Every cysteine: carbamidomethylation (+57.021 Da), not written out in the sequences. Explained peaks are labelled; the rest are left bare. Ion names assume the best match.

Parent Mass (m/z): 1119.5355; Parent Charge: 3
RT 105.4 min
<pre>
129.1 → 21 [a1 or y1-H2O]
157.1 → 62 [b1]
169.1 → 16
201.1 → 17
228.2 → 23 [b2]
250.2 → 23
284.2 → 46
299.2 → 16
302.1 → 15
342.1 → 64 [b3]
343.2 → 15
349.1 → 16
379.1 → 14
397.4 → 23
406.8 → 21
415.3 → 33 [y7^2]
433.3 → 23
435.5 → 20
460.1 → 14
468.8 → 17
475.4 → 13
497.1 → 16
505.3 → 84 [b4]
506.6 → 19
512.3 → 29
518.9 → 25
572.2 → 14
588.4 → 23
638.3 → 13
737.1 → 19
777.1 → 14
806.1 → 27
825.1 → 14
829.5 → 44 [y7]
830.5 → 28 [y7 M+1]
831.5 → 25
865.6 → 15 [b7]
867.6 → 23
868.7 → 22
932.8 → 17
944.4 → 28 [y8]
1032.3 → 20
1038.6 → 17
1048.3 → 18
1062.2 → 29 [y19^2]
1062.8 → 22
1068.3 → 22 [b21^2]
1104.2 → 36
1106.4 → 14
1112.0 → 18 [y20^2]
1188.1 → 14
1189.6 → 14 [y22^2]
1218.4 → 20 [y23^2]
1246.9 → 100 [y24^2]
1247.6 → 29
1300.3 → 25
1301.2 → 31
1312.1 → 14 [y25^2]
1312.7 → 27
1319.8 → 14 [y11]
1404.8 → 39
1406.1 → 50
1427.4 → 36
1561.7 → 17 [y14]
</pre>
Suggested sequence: [+43.0058]-LANYTQMGGGVVVFSLDGKGPYDDPNVGEWK - 0.90
PTMs: carbamylation on the N-terminus
Calculated monoisotopic mass: 3355.5819 Da
Precursor mass error: +0.8 ppm
Backbone bonds with an ion: 15 of 30
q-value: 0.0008

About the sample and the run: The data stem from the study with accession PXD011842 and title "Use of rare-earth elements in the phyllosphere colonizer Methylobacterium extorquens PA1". Source species: Methylorubrum extorquens PA1. Sample details: strain: PA1; material: bacterial cells. Digested with trypsin. For these measurements the instrument was Orbitrap Fusion and fragmentation was done by HCD. Fragments were measured at unit resolution, so match them within 0.5 m/z.